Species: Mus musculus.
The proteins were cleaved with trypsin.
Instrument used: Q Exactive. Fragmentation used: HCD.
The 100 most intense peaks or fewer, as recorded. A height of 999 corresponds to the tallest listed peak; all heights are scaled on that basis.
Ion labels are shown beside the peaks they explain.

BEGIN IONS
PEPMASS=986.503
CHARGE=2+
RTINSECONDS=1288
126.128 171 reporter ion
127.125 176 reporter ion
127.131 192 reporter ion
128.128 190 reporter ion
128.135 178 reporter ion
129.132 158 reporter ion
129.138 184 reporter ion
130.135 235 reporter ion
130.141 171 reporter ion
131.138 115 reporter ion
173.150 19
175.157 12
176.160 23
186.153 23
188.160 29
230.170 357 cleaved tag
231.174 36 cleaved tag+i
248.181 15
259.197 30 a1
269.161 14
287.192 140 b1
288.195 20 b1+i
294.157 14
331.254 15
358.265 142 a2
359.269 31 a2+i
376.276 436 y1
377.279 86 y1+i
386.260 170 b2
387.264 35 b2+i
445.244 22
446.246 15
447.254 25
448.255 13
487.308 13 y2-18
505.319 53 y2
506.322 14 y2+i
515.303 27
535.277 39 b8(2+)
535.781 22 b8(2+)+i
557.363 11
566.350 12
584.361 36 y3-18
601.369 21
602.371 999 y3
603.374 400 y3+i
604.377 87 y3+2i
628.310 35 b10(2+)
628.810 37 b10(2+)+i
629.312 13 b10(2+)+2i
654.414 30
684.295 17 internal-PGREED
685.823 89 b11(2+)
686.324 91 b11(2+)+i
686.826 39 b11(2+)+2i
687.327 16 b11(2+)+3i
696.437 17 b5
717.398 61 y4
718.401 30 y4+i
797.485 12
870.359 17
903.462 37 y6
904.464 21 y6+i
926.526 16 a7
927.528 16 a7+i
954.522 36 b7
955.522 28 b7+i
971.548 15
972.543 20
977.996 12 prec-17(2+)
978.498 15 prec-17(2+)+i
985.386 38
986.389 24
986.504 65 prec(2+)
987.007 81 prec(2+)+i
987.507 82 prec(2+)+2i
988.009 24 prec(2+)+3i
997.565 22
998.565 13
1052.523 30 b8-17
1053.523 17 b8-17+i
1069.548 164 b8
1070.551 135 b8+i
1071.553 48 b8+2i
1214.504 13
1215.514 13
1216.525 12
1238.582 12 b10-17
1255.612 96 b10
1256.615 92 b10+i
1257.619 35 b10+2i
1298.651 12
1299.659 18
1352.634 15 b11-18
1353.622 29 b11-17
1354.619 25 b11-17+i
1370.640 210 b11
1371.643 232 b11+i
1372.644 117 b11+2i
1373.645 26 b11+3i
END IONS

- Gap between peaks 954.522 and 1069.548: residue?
  Subtraction gives 115.026, which matches the residue mass of aspartate (D) (115.027).

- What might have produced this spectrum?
  [TMT6plex]-GVPGREEDADDPEK[TMT6plex] [99%]

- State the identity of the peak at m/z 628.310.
  Assignment for m/z 628.310: b10(2+), i.e. the first 10 residues (GVPGREEDAD), charge 2+.